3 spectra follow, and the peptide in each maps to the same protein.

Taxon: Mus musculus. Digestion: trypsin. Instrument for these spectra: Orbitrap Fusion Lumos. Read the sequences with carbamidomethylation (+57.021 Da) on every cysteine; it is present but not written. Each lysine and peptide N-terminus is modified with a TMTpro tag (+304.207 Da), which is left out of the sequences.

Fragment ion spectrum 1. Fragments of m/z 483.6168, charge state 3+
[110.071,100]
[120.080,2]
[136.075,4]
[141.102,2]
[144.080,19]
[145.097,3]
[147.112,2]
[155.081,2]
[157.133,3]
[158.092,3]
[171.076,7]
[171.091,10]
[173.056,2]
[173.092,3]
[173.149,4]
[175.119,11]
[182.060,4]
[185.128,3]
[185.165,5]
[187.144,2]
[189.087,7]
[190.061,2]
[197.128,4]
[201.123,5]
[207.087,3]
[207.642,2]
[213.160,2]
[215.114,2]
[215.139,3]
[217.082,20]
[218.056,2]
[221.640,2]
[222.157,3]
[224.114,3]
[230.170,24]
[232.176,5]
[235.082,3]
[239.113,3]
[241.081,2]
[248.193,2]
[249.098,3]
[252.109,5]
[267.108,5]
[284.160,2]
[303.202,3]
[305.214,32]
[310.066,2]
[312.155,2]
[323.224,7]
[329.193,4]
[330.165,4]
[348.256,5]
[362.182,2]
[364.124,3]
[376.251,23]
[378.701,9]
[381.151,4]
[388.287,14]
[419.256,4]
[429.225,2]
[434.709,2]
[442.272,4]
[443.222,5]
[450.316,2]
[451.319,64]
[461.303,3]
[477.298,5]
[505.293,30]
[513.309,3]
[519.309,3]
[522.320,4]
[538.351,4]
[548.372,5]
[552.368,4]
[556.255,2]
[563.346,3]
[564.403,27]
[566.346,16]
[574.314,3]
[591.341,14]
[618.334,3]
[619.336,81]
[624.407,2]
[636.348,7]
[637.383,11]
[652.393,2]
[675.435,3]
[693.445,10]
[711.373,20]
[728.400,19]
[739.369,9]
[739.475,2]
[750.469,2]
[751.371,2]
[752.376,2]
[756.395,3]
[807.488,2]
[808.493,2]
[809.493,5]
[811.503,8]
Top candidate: AENHELK, very strong, 99%
Annotated peaks:
110.07	immonium H
619.34	b3
451.32	y1
305.21	whole tag
505.29	b2
564.40	y2
376.25	b1
728.40	a4
591.34	a3
693.45	y3
739.37	b4-NH3
378.70	b4²⁺
348.26	a1
267.11	internal-HE
443.22	b5²⁺
252.11	internal-NH
477.30	a2
381.15	internal-ENH
675.44	y3-H2O
756.40	b4
239.11	internal-HE-CO
249.10	internal-HE-H2O
224.11	internal-NH-CO
434.71	b5-NH3²⁺

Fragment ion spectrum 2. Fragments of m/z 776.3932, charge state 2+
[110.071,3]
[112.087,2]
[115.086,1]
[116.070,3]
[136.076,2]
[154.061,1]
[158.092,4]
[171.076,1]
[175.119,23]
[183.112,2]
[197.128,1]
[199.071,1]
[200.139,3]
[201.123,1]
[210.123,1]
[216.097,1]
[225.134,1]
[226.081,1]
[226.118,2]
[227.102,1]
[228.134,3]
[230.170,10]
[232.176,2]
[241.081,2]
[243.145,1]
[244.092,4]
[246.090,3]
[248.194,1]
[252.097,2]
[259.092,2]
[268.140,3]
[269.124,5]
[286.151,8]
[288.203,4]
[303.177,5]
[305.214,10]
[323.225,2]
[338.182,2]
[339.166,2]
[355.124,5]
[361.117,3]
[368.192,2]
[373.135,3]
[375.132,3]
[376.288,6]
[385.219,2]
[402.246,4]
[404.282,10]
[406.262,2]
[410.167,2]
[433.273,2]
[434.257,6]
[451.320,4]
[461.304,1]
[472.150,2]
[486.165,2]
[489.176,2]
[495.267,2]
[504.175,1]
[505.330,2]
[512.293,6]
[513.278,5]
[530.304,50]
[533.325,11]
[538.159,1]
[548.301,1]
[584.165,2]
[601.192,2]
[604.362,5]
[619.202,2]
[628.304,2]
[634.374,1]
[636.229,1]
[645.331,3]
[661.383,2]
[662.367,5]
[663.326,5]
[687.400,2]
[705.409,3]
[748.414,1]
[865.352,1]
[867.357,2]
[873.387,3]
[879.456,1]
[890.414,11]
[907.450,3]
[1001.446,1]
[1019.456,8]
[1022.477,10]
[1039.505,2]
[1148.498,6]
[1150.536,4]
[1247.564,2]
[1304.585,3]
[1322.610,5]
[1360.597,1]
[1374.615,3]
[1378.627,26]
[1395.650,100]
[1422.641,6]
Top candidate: VEENMDQVQR, very strong, 99%
Annotated peaks:
530.30	y4
175.12	y1
890.41	y7
533.33	b2
305.21	whole tag
1022.48	b6
404.28	b1
286.15	y2-NH3
1019.46	y8
376.29	a1
512.29	y4-H2O
1148.50	y9
662.37	b3
355.12	internal-EEN-H2O
303.18	y2
513.28	y4-NH3
158.09	y1-NH3
402.25	y3
1150.54	b7
645.33	y5
873.39	y7-NH3
373.14	internal-EEN
361.12	internal-NMD
375.13	internal-ENM
907.45	b5
489.18	internal-NMDQ
628.30	y5-NH3
112.09	immonium R-NH3
385.22	y3-NH3
505.33	a2
634.37	a3
1001.45	y8-H2O
879.46	a5
504.18	internal-EENM

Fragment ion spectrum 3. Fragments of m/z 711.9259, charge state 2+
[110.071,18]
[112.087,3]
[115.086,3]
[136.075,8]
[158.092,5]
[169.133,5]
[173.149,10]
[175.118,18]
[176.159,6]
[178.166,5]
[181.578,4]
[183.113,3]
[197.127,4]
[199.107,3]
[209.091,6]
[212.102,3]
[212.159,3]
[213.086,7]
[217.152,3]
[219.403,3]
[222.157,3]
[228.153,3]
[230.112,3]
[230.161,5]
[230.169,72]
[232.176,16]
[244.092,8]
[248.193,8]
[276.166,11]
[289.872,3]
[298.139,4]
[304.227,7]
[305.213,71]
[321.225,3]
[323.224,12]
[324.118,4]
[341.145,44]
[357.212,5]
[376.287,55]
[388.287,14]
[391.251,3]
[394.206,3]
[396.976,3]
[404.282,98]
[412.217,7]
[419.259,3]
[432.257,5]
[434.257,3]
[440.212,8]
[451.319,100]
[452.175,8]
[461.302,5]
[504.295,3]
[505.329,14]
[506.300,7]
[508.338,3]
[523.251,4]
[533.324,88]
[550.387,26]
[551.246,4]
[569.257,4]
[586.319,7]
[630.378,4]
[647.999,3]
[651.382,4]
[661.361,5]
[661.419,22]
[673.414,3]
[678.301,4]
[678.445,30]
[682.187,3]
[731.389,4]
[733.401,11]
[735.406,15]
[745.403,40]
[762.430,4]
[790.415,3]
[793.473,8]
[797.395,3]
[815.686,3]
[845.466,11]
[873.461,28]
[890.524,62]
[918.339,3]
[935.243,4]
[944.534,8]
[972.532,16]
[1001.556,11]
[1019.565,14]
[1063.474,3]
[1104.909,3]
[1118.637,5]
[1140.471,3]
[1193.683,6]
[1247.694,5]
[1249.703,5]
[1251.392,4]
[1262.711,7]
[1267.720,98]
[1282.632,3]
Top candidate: VEPDQVK, very strong, 99%
Annotated peaks:
451.32	y1
404.28	b1
533.32	b2
305.21	whole tag
890.52	y5
376.29	a1
341.15	internal-PDQ
745.40	b4
678.45	y3
873.46	b5
550.39	y2
661.42	y3-NH3
972.53	b6
1019.57	y6
505.33	a2
1001.56	y6-H2O
845.47	a5
793.47	y4
440.21	internal-PDQV
944.53	a6
244.09	internal-DQ
213.09	internal-PD
630.38	b3

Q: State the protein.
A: Polypeptide N-acetylgalactosaminyltransferase 5 (Galnt5, Q8C102).

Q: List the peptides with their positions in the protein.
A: VEPDQVK (59-65), AENHELK (90-96), VEENMDQVQR (97-106).

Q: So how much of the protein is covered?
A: Coverage 3% (24/930 residues).